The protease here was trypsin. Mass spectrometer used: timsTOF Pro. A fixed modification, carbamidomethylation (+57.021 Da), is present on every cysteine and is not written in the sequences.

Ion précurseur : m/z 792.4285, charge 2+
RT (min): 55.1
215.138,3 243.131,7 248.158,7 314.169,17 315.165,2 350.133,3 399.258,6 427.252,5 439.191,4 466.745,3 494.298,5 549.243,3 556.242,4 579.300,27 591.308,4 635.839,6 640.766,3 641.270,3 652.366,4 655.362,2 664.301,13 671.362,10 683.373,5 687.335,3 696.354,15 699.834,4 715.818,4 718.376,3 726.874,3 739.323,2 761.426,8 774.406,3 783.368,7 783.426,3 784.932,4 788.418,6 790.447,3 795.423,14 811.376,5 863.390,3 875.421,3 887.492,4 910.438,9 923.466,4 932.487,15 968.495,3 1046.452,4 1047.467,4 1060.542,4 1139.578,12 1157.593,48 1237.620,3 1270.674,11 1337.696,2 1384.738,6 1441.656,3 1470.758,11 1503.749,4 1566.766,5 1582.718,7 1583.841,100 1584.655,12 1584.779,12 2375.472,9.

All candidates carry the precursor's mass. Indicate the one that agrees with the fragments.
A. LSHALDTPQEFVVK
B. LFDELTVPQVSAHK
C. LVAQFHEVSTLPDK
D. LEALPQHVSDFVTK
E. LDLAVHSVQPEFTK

D, sequence LEALPQHVSDFVTK. Per candidate, the matched b and y ions number 1 for A, 1 for B, 1 for C, 18 for D and 2 for E.

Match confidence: 99%
Identified fragments: {"215.138": "a2", "243.131": "b2", "248.158": "y2", "314.169": "b3", "350.133": "int(SDF)", "399.258": "a4", "427.252": "b4", "439.191": "int(HVSD)", "466.745": "y8(2+)", "494.298": "y4", "579.300": "y10(2+)", "591.308": "y5-H2O", "635.839": "y11(2+)", "652.366": "b6", "664.301": "int(PQHVSD)", "671.362": "y12(2+)", "696.354": "y6", "726.874": "y13-H2O(2+)", "783.426": "prec-H2O(2+)", "795.423": "y7", "932.487": "y8", "1060.542": "y9", "1139.578": "y10-H2O", "1157.593": "y10", "1237.620": "b11", "1270.674": "y11", "1470.758": "y13", "1583.841": "prec"}